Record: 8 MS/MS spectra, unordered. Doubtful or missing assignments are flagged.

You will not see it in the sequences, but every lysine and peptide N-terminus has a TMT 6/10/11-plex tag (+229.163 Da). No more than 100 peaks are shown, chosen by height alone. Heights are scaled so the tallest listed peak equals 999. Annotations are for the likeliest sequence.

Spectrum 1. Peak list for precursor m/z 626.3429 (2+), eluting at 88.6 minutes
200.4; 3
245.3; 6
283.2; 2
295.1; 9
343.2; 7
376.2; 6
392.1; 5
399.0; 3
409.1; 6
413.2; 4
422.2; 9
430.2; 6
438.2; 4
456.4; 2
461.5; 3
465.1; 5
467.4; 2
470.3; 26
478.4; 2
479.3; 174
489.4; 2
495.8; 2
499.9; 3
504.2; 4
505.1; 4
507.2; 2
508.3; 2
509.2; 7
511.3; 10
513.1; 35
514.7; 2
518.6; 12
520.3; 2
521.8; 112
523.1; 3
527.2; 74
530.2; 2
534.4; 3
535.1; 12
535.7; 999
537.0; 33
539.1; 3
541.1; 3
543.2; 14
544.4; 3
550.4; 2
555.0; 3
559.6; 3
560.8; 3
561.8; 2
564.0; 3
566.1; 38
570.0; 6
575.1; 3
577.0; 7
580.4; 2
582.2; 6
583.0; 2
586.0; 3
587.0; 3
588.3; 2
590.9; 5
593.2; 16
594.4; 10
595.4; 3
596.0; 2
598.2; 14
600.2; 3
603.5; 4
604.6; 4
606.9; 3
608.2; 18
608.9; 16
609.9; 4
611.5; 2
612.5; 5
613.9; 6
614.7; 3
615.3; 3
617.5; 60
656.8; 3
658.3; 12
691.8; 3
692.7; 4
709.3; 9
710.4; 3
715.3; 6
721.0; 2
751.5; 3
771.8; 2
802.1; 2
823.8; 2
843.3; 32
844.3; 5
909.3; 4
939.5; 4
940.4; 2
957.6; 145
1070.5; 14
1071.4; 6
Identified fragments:
| m/z | ion |
|---|---|
| 957.6 | b7 |
| 617.5 | precursor-H2O^2 |
| 537.0 | y4 |
| 843.3 | b6 |
| 844.3 | b6+i |
Proposed peptides:
1) LSLDGQNIY: 90%
Bond coverage: 3 of 8; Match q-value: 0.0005; Protein's organism: Homo sapiens; Neutral mass: 1250.671 Da

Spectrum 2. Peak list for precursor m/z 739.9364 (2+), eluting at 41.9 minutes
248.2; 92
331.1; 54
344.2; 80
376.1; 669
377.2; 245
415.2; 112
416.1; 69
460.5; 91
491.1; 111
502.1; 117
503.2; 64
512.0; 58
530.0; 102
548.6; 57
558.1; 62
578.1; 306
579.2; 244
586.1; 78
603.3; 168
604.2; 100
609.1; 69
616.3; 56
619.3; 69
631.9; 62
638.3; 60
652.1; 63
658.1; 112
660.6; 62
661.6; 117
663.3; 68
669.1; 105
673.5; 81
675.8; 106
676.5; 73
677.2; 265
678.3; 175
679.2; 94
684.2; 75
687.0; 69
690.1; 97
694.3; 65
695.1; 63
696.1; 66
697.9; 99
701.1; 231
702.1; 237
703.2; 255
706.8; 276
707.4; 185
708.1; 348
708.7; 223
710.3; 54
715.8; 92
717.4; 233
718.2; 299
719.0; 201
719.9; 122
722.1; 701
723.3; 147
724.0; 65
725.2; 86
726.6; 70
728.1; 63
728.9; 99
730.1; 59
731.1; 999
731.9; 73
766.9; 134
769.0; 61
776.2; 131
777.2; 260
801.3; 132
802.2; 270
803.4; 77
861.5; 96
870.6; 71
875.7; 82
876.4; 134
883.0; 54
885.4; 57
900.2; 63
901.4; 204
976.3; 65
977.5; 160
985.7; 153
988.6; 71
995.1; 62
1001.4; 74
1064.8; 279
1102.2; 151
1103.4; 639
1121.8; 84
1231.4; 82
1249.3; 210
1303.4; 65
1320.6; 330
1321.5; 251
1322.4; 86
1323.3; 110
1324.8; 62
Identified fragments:
| m/z | ion |
|---|---|
| 731.1 | precursor-NH3^2 |
| 376.1 | y1 |
| 578.1 | y3 |
| 677.2 | y4 |
| 377.2 | y1+i |
| 702.1 | b5 |
| 603.3 | b4 |
| 801.3 | b6 |
| 776.2 | y5 |
| 502.1 | b3 |
| 415.2 | b2 |
| 491.1 | y2 |
| 344.2 | b1 |
| 586.1 | b4-NH3 |
| 684.2 | b5-H2O |
| 976.3 | y7 |
| 900.2 | b7 |
Proposed peptides:
1) NASTVVVSDK with an M+1 precursor: 99%
Bond coverage: 9 of 9; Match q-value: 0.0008; Protein's organism: Homo sapiens; Neutral mass: 1477.858 Da (M+1 peak)

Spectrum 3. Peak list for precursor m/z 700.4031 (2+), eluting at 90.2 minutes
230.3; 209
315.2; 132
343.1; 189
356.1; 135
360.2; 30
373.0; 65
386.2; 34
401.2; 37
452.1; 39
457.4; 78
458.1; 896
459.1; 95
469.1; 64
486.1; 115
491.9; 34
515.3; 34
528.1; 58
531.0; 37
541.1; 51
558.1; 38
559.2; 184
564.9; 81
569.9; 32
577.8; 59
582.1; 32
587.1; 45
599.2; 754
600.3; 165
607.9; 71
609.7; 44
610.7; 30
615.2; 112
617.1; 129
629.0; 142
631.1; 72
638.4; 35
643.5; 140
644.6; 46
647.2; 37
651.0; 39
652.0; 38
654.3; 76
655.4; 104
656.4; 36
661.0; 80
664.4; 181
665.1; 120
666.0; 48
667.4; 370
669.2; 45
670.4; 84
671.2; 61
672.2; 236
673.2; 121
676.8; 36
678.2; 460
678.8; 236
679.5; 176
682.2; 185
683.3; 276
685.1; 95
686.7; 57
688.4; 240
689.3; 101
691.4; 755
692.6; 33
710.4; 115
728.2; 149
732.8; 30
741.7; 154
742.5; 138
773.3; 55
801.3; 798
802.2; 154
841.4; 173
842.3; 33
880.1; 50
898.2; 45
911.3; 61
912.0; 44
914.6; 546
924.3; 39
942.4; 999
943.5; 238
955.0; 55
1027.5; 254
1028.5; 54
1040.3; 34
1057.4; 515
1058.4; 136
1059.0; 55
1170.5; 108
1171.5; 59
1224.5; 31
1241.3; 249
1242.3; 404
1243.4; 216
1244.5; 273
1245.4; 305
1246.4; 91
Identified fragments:
| m/z | ion |
|---|---|
| 942.4 | y8 |
| 458.1 | b2 |
| 801.3 | b5 |
| 691.4 | precursor-H2O^2 |
| 599.2 | y5 |
| 914.6 | b6 |
| 1057.4 | y9 |
| 1027.5 | b7 |
| 943.5 | y8+i |
| 672.2 | b4 |
| 343.1 | b1 |
| 559.2 | b3 |
| 841.4 | y7 |
| 600.3 | y5+i |
| 802.2 | b5+i |
| 728.2 | y6 |
| 1058.4 | y9+i |
| 315.2 | a1 |
| 673.2 | b4+i |
| 486.1 | y4 |
| 459.1 | b2+i |
| 654.3 | b4-H2O |
| 373.0 | y3 |
| 469.1 | y4-NH3 |
| 773.3 | a5 |
| 1028.5 | b7+i |
| 541.1 | b3-H2O |
| 1040.3 | y9-NH3 |
| 842.3 | y7+i |
Proposed peptides:
1) IDTIEIITD(-18.01)R: 60%
2) IDTIEIIT(-18.01)DR: 10%
3) none of these: 30%
Localization is not certain.
Neutral mass: 1398.792 Da

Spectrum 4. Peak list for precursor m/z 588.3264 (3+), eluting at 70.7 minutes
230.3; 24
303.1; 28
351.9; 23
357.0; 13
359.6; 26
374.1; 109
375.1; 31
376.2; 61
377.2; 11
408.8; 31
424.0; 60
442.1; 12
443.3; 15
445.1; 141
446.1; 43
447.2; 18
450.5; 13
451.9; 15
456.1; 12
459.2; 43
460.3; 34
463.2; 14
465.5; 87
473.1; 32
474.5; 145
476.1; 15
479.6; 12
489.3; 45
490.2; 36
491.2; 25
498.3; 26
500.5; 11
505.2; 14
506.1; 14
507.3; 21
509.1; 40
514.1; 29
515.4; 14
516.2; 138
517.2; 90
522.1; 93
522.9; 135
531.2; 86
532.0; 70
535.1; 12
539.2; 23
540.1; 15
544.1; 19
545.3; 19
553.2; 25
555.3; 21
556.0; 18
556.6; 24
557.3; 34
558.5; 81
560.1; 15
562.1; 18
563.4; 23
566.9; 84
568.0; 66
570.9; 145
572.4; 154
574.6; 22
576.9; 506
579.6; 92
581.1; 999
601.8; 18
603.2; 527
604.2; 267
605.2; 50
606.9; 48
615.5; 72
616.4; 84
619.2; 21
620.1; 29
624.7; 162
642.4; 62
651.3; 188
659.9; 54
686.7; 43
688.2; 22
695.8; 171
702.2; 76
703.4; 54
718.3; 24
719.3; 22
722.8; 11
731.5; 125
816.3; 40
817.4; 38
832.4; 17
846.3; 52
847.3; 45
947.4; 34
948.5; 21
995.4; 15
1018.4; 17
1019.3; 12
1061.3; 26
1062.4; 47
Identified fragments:
| m/z | ion |
|---|---|
| 581.1 | y11^2 or b8^2 |
| 603.2 | y6 |
| 604.2 | y6+i |
| 651.3 | b10-H2O^2 or b10-NH3^2 |
| 695.8 | b11^2 |
| 624.7 | b9^2 |
| 445.1 | y4 |
| 516.2 | y5 |
| 374.1 | y3 |
| 522.1 | b7-H2O^2 |
| 531.2 | b7^2 |
| 702.2 | y7 |
| 446.1 | y4+i |
| 459.2 | y9^2 |
| 816.3 | y8 |
| 947.4 | b6 |
| 375.1 | y3+i |
| 303.1 | y2 |
| 718.3 | b4 |
| 948.5 | b6+i |
Proposed peptides:
1) FILDQTNVSAAAQR: 99%
Bond coverage: 9 of 13; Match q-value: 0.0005; Protein's organism: Homo sapiens; Neutral mass: 1761.957 Da

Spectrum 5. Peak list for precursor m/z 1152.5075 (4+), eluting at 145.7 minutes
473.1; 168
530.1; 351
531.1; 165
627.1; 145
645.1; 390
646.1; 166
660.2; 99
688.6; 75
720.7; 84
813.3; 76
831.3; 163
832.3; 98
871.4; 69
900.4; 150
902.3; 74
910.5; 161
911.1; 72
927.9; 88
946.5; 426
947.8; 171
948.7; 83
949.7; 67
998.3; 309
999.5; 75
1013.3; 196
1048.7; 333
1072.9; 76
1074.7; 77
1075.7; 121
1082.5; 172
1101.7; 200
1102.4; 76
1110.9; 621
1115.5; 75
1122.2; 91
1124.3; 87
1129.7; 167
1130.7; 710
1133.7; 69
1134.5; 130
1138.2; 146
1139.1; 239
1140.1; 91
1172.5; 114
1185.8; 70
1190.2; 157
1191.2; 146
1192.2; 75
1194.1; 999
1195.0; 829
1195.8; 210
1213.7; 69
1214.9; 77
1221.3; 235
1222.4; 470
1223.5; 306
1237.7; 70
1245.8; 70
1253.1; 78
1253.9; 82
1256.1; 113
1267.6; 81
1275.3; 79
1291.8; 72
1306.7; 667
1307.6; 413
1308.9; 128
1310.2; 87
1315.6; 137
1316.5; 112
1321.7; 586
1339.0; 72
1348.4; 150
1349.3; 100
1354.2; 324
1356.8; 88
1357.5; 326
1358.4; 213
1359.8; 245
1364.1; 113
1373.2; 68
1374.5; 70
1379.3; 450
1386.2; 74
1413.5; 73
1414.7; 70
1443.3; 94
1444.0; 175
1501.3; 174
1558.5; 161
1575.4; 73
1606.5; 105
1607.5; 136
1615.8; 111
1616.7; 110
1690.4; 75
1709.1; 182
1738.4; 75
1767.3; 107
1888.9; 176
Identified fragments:
| m/z | ion |
|---|---|
| 1194.1 | b19^2 |
| 1306.7 | b22^2 |
| 1110.9 | y18^2 |
| 1222.4 | b20^2 |
| 946.5 | y6 |
| 645.1 | y4 |
| 530.1 | y3 |
| 1048.7 | b17^2 |
| 1357.5 | b23^2 |
| 1709.1 | b29^2 or y29-H2O^2 |
| 1501.3 | y25^2 |
| 473.1 | y2 |
| 1129.7 | b18^2 |
| 646.1 | y4+i |
| 831.3 | y5 |
| 1558.5 | b27^2 |
| 1190.2 | y8 |
| 900.4 | b14^2 |
| 1191.2 | y8+i |
| 1256.1 | y20^2 |
| 1615.8 | b28^2 |
| 1606.5 | y11 |
| 660.2 | b4 |
| 832.3 | y5+i |
| 1443.3 | b25^2 |
| 813.3 | y5-H2O |
| 688.6 | y9^2 |
| 1291.8 | y21^2 |
| 1245.8 | y31^3 |
| 871.4 | b6 |
Proposed peptides:
1) NTNTPNNWDTAFGHPQAYQGPATGDDDDWDEDWDGPK with an M+1 precursor: 35%
2) none of these: 65%
Neutral mass: 4606.001 Da (M+1 peak)

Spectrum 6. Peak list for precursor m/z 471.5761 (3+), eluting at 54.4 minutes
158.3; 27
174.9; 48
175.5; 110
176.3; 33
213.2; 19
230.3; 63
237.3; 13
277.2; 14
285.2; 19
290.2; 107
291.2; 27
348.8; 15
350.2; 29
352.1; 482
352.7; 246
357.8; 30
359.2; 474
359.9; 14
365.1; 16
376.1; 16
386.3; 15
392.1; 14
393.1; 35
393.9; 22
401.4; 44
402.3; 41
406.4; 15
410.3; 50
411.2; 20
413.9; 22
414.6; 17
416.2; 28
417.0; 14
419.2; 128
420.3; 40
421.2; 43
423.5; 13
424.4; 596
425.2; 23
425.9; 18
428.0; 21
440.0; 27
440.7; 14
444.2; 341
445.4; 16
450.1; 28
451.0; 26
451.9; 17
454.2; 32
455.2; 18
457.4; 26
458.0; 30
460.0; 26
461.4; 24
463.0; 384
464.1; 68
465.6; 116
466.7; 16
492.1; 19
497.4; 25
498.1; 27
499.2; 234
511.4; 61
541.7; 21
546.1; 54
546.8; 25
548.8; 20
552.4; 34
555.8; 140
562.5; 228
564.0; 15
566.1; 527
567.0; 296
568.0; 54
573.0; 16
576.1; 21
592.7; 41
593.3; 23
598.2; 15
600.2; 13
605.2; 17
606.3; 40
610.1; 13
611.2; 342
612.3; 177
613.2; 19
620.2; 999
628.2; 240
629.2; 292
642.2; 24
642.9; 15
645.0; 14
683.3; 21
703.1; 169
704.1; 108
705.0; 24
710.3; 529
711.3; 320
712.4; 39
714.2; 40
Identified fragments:
| m/z | ion |
|---|---|
| 620.2 | b8^2 |
| 424.4 | b5^2 |
| 710.3 | b4 |
| 566.1 | y4 |
| 352.1 | y5^2 |
| 611.2 | b3 |
| 711.3 | b4+i |
| 562.5 | b7^2 |
| 612.3 | b3+i |
| 703.1 | y5 |
| 419.2 | y3 |
| 465.6 | precursor-H2O^3 |
| 290.2 | y2 |
| 174.9 | y1 |
| 420.3 | y3+i |
| 393.1 | b1 |
Proposed peptides:
1) YAFVHFEDR: 99%
Bond coverage: 7 of 8; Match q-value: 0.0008; Protein's organism: Homo sapiens; Neutral mass: 1411.706 Da

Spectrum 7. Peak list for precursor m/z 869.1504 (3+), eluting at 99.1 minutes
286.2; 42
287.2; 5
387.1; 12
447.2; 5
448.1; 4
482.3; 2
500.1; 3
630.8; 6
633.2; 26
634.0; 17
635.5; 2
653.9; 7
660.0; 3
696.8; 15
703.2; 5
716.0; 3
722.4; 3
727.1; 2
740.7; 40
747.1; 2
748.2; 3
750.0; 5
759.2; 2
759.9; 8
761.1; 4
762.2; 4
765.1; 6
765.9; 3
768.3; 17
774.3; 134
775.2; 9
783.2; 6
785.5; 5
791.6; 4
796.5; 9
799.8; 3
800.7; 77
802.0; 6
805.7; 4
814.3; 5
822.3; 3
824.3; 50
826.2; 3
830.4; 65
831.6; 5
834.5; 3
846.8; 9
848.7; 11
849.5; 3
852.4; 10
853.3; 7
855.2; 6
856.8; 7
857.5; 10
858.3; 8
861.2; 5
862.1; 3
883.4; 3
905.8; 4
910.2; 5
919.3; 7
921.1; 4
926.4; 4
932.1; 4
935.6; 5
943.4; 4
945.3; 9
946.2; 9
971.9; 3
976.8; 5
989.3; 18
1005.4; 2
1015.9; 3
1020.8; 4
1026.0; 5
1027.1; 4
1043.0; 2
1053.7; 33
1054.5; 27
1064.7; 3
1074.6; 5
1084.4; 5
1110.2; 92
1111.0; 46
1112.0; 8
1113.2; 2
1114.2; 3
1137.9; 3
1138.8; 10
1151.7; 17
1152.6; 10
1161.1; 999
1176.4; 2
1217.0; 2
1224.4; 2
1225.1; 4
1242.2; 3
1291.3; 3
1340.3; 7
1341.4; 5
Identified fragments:
| m/z | ion |
|---|---|
| 1161.1 | b17^2 |
| 774.3 | b17^3 |
| 1110.2 | b16^2 |
| 286.2 | y3 |
| 1053.7 | b15^2 |
| 633.2 | b7^2 |
Proposed peptides:
1) TFTVTEKPEVIDASELTPAV: 90%
Bond coverage: 4 of 19; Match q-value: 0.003; Protein's organism: Streptococcus sp.; Neutral mass: 2604.429 Da

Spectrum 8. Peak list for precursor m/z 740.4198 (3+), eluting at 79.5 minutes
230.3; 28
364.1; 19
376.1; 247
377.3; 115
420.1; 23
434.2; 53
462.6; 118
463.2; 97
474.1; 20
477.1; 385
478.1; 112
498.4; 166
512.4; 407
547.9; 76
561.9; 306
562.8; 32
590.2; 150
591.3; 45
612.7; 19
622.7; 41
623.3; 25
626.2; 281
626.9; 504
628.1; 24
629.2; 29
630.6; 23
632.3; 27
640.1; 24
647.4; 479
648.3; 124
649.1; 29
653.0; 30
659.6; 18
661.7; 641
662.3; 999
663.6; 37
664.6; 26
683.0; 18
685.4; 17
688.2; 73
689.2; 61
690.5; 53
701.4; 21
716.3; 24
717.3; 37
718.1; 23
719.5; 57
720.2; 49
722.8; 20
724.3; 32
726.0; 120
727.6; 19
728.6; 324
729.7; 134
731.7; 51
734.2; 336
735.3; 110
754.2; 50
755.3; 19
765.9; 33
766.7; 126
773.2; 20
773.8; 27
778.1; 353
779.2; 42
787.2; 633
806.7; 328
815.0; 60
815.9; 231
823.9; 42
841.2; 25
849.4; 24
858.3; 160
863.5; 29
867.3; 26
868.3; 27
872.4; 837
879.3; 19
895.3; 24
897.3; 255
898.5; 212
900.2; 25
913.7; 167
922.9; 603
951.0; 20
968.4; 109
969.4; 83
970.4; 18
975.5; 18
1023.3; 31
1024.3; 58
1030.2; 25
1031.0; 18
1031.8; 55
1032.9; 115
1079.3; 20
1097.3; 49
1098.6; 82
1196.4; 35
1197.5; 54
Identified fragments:
| m/z | ion |
|---|---|
| 662.3 | b10^2 |
| 872.4 | b14^2 |
| 787.2 | b12^2 |
| 922.9 | b15^2 |
| 647.4 | y4 |
| 512.4 | b7^2 |
| 477.1 | y2 |
| 561.9 | b8^2 |
| 626.2 | b9^2 |
| 897.3 | y6 |
| 376.1 | y1 |
| 815.9 | b13^2 |
| 590.2 | y3 |
| 462.6 | b6^2 |
| 478.1 | y2+i |
| 968.4 | y7 |
| 969.4 | y7+i |
| 754.2 | b4 |
| 591.3 | y3+i |
| 717.3 | y5-NH3 |
| 867.3 | b5 |
| 716.3 | y5-H2O |
| 849.4 | b5-H2O |
| 718.1 | y5-NH3+i |
| 755.3 | b4+i |
Proposed peptides:
1) Q(-17.03)LYHLGVVEAYSGLTK: 70%
2) none of these: 30%
Neutral mass: 2218.238 Da

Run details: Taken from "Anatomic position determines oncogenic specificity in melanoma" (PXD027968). Sample species: Homo sapiens. Cell lysis, anti-V5 immunoprecipitation on Protein G beads, on-bead trypsin/LysC digestion, TMT11-plex labelling, high-pH reversed-phase fractionation into 4 fractions; EASY-nLC 1200 with Orbitrap Fusion Lumos, MS3 SPS. Conditions of this sample: strain: WM3918; material: melanoma cells; genotype: CRKL overexpression; extract: anti-V5 immunoprecipitation; multiplexed groups: V5-tagged CRKL bait (6 replicates) and untagged CRKL control (5 replicates). The protease used was trypsin. Tandem mass spectra were obtained on Orbitrap Fusion Lumos by means of CID fragmentation. Fragment tolerance: 0.5 m/z.